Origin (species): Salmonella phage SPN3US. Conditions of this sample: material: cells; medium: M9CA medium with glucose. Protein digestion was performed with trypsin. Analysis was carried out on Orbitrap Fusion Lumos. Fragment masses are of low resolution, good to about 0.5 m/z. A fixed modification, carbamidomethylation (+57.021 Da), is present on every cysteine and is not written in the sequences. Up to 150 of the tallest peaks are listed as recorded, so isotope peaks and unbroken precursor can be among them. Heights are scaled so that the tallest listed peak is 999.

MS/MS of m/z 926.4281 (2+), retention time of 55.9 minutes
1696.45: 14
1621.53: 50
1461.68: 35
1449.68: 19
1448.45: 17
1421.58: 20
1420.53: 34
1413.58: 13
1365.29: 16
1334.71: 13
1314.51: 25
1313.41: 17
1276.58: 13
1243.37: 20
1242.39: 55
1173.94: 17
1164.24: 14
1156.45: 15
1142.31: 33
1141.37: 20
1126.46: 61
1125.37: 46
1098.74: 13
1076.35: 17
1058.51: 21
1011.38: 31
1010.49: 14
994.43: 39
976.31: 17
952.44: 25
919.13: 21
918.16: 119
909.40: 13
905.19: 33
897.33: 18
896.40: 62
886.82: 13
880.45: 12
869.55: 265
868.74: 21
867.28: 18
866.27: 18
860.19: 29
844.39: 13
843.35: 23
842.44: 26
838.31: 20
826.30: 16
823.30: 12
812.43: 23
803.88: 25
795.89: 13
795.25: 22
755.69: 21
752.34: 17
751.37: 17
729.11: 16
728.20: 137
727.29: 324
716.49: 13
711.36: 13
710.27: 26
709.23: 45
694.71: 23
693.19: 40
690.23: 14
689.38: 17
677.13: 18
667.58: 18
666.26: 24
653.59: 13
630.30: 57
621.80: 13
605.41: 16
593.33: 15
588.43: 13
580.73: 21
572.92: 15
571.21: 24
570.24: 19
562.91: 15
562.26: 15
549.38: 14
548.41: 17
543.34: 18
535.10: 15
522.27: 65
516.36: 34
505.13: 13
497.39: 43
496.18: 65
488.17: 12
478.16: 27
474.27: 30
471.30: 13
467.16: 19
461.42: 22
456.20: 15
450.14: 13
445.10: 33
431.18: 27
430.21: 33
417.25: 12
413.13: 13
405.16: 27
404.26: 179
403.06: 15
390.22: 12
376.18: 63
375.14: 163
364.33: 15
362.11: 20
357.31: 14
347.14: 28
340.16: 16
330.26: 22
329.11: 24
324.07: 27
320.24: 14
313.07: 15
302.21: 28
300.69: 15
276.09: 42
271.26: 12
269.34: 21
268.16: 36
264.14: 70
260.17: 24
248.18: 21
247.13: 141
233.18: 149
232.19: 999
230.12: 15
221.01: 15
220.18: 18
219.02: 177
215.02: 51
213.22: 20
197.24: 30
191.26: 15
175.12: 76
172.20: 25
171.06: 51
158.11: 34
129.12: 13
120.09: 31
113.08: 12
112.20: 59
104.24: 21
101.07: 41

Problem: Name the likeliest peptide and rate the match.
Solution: DMQFATFQRPPEGDGR, firm

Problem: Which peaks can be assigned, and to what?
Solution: 232.19 [y2], 727.29 [y7], 404.26 [y4], 219.02 [a2], 375.14 [b3], 247.13 [b2], 728.20 [y7+i], 918.16 [precursor-NH3^2], 175.12 [y1], 522.27 [b4], 630.30 [y6], 994.43 [y9-NH3], 158.11 [y1-NH3], 120.09 [imm(F)], 405.16 [y4+i], 952.44 [b8-NH3], 666.26 [a6], 329.11 [y3-H2O]

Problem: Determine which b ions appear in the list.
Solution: b2, b3 and b4.